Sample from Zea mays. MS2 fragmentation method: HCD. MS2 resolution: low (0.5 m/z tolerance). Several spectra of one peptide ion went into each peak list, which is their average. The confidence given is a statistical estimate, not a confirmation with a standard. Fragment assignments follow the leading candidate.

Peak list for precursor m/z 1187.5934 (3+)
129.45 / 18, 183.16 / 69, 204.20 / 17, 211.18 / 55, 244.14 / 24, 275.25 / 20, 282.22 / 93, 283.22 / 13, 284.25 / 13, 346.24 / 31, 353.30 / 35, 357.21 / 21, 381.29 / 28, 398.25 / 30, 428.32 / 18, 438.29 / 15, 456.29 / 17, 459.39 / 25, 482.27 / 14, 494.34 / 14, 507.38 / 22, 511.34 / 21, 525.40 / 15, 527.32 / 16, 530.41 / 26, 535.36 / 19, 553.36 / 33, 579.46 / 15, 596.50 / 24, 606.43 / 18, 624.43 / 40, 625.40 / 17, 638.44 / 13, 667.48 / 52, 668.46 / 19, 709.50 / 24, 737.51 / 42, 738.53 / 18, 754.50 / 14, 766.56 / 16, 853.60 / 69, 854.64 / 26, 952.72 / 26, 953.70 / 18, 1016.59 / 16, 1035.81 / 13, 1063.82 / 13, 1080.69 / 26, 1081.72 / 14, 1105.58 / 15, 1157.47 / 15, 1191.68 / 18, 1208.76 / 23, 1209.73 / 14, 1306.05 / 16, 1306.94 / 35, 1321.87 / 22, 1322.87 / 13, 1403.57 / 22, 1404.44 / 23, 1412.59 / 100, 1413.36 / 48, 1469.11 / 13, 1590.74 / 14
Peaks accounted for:
204.20	y2
275.25	y3
346.24	y4
459.39	y5
530.41	y6
667.48	y7
766.56	y8
853.60	y9
952.72	y10
1080.69	y11
1208.76	y12
1321.87	y13
1157.47	y21++
1306.94	y24++
1412.59	y26++
1469.11	y27++
1590.74	y30++
211.18	b2
282.22	b3
381.29	b4
438.29	b5
553.36	b6
624.43	b7
737.51	b8
1191.68	y12-NH3
535.36	b6-H2O
606.43	b7-H2O
183.16	a2
353.30	a4
525.40	a6
709.50	a8
625.40	b7 13C
668.46	y7 13C
738.53	b8 13C
854.64	y9 13C
953.70	y10 13C
1081.72	y11 13C
1209.73	y12 13C
1322.87	y13 13C
Peptide call: PIAVGDALPDGQLGWFDEN(+0.98)DQLQQVSVHALAAGK [0.40]; PIAVGDALPDGQLGWFDENDQ(+0.98)LQQVSVHALAAGK [0.25]; PIAVGDALPDGQLGWFDENDQLQ(+0.98)QVSVHALAAGK [0.15]; PIAVGDALPDGQLGWFDENDQLQQ(+0.98)VSVHALAAGK [0.10]
Positional isomers that this scan does not fully resolve.